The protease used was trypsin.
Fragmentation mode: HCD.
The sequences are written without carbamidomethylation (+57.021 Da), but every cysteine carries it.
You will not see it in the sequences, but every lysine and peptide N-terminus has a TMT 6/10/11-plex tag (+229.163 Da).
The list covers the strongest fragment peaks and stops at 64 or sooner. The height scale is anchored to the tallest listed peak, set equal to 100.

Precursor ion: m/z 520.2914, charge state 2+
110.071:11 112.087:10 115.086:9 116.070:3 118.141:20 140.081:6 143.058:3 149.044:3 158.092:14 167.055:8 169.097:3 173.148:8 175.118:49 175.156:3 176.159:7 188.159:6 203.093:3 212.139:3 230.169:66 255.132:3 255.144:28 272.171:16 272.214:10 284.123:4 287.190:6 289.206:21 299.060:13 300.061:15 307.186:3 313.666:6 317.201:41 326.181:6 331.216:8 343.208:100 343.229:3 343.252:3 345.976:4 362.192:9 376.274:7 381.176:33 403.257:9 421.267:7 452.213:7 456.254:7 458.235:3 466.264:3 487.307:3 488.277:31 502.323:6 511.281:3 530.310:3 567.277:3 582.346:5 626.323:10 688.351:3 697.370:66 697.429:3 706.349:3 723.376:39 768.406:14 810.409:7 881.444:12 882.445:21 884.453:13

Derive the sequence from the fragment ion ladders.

From precursor m/z 520.2914 and charge 2+, the neutral mass comes to 1038.568 Da.

From a start of water plus a proton (19.018), the y ions read from the C-terminal end:
y1 175.118: +156.100 = R
y2 272.171: +97.053 = P
y3 343.208: +71.037 = A
y4 458.235: +115.027 = D
y6 626.323: +168.088 = a gap consistent with A + P
y7 723.376: +97.053 = P
The last y ion falls 316.20 short of MH+, which corresponds to S with the terminal +229.16

The b-ion series, read from the N-terminus, with a start of 1.007 (one proton):
b1 317.201: +316.194 = S with the terminal +229.16
b? 582.346: +265.145 = a gap (residues unknown)
b? 697.370: +115.024 = D
b? 768.406: +71.036 = A
From: last b ion; to: whole peptide (MH+ - H2O); difference: 253.16 = a gap consistent with P + R

Sequence with mass gaps: SP{168.088}DAPR.

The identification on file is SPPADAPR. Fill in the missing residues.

168.088 = PA (calculated 168.090)
The peptide's calculated mass is 1038.566 Da.

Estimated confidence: secure
Assigned peaks: 175.118 (y1), 272.171 (y2), 343.208 (y3), 458.235 (y4), 626.323 (y6), 313.666 (y6^2), 723.376 (y7), 362.192 (y7^2), 317.201 (b1), 582.346 (b4), 697.370 (b5), 768.406 (b6), 158.092 (y1-17), 255.144 (y2-17), 326.181 (y3-17), 706.349 (y7-17), 289.206 (a1), 511.281 (precursor-18^2), 169.097 (int(PA)), 284.123 (int(PAD)), 381.176 (int(PPAD)), 452.213 (int(PPADA)), 112.087 (imm R-17), 230.169 (tag ion)